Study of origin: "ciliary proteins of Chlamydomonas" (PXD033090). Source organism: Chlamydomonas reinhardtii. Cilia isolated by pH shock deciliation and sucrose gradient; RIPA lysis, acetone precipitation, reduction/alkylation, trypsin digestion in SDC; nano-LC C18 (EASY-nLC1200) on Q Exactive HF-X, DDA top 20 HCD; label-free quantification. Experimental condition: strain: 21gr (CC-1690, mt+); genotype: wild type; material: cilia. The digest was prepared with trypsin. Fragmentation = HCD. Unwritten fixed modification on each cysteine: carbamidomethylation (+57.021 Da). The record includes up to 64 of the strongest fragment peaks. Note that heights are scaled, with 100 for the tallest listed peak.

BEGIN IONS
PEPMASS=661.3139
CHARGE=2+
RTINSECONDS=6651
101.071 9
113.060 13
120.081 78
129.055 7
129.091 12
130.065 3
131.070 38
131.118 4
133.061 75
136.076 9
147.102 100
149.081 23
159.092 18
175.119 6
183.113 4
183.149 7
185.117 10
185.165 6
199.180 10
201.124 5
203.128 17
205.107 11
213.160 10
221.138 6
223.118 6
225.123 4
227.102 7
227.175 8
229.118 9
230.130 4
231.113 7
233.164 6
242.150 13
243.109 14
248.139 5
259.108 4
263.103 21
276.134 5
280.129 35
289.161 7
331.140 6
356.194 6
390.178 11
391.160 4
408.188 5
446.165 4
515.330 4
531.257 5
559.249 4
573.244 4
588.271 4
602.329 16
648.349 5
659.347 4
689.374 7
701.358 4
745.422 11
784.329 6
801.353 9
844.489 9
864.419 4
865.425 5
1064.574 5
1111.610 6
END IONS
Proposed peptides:
1. LDSGWNQIQFN, probability 99%
Theoretical neutral mass: 1320.6099 Da | Measured neutral mass: 1320.613 Da | Termini: one end was not made by the enzyme
Explained peaks: 101.07 -> Q immonium; 120.08 -> F immonium; 133.06 -> y1; 159.09 -> W immonium; 201.12 -> a2; 229.12 -> b2; 263.10 -> y2-NH3; 280.13 -> y2; 331.14 -> int. SGW; 356.19 -> int. NQI; 390.18 -> y3-H2O; 391.16 -> y3-NH3; 408.19 -> y3; 446.17 -> int. DSGW; 531.26 -> a5; 559.25 -> b5; 784.33 -> b7-NH3; 801.35 -> b7